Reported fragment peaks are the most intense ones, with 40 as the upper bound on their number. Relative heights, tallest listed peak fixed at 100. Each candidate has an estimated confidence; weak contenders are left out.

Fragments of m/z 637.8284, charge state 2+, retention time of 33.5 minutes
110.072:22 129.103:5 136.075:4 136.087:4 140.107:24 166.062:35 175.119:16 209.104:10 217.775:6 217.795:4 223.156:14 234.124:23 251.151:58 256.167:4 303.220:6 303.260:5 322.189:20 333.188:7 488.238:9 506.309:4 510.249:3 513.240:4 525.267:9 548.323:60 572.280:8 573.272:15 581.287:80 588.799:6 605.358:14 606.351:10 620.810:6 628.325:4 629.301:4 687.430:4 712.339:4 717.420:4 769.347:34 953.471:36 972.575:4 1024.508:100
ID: IHAK[+56.0262]GSYESAR
Certainty: good
Mods: propionylation on K4 | Formula: C55H87N17O18 | Monoisotopic mass: 1273.6415 Da | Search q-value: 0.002 | Source protein: Protein Wnt-5a (WNT5A, P41221) | Order taken from the database: G5-E8, S9-A10
Peaks accounted for:
ion	m/z
y9	1024.508
y10^2	581.287
b2	251.151
y8	953.471
y7	769.347
imm. H	110.072
b3	322.189
y1	175.119
a2	223.156
internal HA	209.104
y10-H2O^2	572.280
y3	333.188
b4	506.309
internal AK[+56.0262]	256.167
imm. Y	136.075

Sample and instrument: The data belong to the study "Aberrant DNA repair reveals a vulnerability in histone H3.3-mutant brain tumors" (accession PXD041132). The sample originates from Homo sapiens. Conditions of this sample: strain: U2OS; material: cells (histone gel bands from total extract). Proteolysis: trypsin. Peptides were fragmented with HCD and the spectra were recorded on Q Exactive HF.